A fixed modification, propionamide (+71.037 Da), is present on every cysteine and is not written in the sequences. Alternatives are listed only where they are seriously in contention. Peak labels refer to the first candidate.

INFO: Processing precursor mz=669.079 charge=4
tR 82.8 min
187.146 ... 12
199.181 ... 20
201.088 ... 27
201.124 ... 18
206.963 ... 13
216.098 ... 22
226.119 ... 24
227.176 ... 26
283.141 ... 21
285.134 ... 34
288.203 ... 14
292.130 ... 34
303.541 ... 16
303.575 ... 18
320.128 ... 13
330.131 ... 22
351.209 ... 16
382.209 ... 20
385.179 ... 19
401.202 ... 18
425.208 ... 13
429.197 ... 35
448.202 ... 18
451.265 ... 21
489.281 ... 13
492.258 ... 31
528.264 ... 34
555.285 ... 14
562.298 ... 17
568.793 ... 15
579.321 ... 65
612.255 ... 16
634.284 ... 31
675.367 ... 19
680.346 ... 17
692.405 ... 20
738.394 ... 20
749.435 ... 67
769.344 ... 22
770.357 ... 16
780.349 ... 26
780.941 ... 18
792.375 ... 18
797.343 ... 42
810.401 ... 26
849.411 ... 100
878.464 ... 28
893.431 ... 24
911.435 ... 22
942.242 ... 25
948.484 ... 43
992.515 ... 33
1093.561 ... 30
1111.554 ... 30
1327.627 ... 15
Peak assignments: 675.367 is y(6); 849.411 is y(7) +C; 425.208 is y(7)²⁺; 948.484 is y(8) +V; 1111.554 is y(9) +Y; 201.088 is b(2) +AE; 330.131 is b(3) +E; 429.197 is b(4) +V; 528.264 is b(5) +V; 810.401 is b(8) +PNA; 201.124 is y(4)-NH3²⁺; 792.375 is b(8)-H2O; 401.202 is a(4); 283.141 is internal PNA; 382.209 is internal VPNA
Peptide: AEEVVPNAVYQFSQYVCEQTGLK (fairly confident, 90%)
Formula: C119H181N29O39S; Monoisotopic mass: 2672.2792 Da; Matched intensity: 32%; Backbone bonds with an ion: 9 of 22; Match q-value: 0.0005; Protein: MICOS complex subunit MIC13 (MICOS13, A0AAA9TCD6); Position in protein: 140-162; Species: Bos taurus; Order taken from the database: A1-E2, P6-A8, V9-Q14, E18-K23
Probable co-eluting peptide: HFYWYLTNEGIQYLR/3 at m/z 668.34, with 285.134 is b(2); 288.203 is y(2); 451.265 is y(3); 579.321 is y(4); 692.405 is y(5); 749.435 is y(6); 797.343 is b(5); 992.515 is y(8); 1093.561 is y(9)

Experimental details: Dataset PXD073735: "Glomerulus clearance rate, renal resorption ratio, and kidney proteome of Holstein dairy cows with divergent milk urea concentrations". Species sampled: Bos taurus. The sample: strain: German Holstein; material: kidney cortex and medulla; medium: total mixed ration, 15% crude protein. The sample was digested using trypsin. The measurements were made on Q Exactive HF.